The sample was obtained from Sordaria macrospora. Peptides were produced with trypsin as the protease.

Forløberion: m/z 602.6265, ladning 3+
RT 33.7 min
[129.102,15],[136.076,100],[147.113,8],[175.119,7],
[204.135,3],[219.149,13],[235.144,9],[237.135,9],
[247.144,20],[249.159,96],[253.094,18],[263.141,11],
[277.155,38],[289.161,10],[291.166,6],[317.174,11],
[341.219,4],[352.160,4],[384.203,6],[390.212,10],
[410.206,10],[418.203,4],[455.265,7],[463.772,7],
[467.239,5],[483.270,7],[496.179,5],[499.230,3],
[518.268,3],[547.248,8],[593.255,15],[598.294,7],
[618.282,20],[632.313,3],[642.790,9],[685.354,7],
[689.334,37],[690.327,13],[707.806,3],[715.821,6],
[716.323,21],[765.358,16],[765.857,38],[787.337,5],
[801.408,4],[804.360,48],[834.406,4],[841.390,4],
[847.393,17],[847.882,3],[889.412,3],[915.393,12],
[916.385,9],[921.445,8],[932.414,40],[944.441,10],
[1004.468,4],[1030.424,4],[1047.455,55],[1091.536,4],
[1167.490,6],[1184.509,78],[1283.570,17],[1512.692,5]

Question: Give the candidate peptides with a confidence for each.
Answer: IYVFVHDQN[+0.9840]GNQTGGR (near certain)

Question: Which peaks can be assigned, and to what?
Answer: 136.076 is Y immonium, 175.119 is y1, 219.149 is internal VF-CO, 235.144 is internal YV-CO, 237.135 is internal VH, 247.144 is internal VF, 249.159 is a2, 253.094 is internal HD, 263.141 is internal YV, 277.155 is b2, 289.161 is y3, 352.160 is internal VHD, 384.203 is internal FVH, 390.212 is y4, 410.206 is internal YVF, 483.270 is internal VFVH, 496.179 is internal HDQN[+0.9840], 499.230 is internal FVHD, 518.268 is y5, 632.313 is y6, 689.334 is y7, 715.821 is y13++, 765.358 is y14++, 787.337 is y8-NH3, 804.360 is y8, 915.393 is y9-NH3, 932.414 is y9, 1030.424 is y10-NH3, 1047.455 is y10, 1167.490 is y11-NH3, 1184.509 is y11, 1283.570 is y12, 1512.692 is y14-NH3

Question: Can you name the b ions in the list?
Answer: b2.

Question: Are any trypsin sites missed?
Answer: Missed cleavages: none.

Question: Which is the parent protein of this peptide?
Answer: Stress response RCI peptide (SMACR_01033, A0A8S8ZTK3), residues 84 to 99.

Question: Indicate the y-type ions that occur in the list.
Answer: y1, y3, y4, y5, y6, y7, y8, y9, y10, y11, y12, y13 and y14.